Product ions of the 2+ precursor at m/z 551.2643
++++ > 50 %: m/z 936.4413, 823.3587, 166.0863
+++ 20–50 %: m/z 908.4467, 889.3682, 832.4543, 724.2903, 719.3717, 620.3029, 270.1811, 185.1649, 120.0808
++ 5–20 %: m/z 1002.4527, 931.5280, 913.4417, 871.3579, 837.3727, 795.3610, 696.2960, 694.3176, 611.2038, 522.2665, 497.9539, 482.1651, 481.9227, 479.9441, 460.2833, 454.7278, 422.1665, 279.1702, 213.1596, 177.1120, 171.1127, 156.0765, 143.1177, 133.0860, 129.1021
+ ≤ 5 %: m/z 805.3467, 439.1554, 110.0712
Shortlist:
1. VIGDHGDELF	0.99
Elemental formula: C49H72N12O17
Theoretical neutral mass: 1100.5138 Da
Precursor error: +0.2 ppm
Bonds covered: 7 of 9
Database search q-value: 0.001
Source protein: Liver carboxylesterase 1 (CES1, P23141)
Taxon: Homo sapiens
Matched peaks: 823.3587 = b8, 166.0863 = y1, 936.4413 = b9, 120.0808 = imm F, 185.1649 = a2, 889.3682 = y8, 908.4467 = a9, 270.1811 = b3, 213.1596 = b2, 795.3610 = a8, 279.1702 = y2, 694.3176 = b7, 171.1127 = int IG, 143.1177 = int IG-CO, 1002.4527 = y9, 522.2665 = b5, 871.3579 = y8-H2O, 805.3467 = b8-H2O, 439.1554 = int HGDE, 110.0712 = imm H

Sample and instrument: Material from Homo sapiens was analysed. Recorded for this sample: extract: HLA-I bound peptides (immunoprecipitation). These peptides were analyzed without prior protease digestion. The peptide ions were fragmented by HCD; the mass spectrometer was Orbitrap Fusion Lumos.